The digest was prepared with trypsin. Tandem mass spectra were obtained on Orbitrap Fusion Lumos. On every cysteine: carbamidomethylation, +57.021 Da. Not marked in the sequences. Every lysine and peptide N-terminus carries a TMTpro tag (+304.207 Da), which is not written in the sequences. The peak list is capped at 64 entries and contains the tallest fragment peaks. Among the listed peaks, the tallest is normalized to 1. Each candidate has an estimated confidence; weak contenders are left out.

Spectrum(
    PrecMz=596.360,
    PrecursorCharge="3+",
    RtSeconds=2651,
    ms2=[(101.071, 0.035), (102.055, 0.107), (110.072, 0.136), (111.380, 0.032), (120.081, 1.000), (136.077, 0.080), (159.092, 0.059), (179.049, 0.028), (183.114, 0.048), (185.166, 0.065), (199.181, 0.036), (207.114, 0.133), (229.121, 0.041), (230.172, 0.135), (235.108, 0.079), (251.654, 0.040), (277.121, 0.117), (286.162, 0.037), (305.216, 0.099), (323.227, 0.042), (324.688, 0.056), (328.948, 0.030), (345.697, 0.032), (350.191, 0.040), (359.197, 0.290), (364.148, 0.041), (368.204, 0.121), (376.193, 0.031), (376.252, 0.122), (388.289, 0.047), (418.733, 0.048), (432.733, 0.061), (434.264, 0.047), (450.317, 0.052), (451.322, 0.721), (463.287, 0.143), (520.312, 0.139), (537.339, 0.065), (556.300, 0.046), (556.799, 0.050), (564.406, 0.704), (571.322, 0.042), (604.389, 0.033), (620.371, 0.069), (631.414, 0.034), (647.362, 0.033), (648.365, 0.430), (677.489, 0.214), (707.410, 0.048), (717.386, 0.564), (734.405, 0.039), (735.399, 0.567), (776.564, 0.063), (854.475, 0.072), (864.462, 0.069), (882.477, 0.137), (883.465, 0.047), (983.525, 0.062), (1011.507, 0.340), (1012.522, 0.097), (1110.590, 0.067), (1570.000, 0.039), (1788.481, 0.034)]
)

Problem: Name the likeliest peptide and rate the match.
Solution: ASGQSFEVILK (near certain)

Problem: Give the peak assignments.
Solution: {"101.071": "imm. Q", "102.055": "imm. E", "120.081": "imm. F", "207.114": "internal SF-CO", "229.121": "internal EV", "235.108": "internal SF", "277.121": "internal FE", "305.216": "tag ion", "376.252": "b1", "451.322": "y1", "463.287": "b2", "520.312": "b3", "564.406": "y2", "620.371": "a4", "648.365": "b4", "677.489": "y3", "717.386": "b5-H2O", "735.399": "b5", "776.564": "y4", "854.475": "a6", "864.462": "b6-H2O", "882.477": "b6", "1011.507": "b7", "1110.590": "b8"}

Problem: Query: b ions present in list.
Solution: b1, b2, b3, b4, b5, b6, b7 and b8.

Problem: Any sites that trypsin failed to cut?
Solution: Zero missed sites.

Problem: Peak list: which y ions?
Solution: y1, y2, y3 and y4.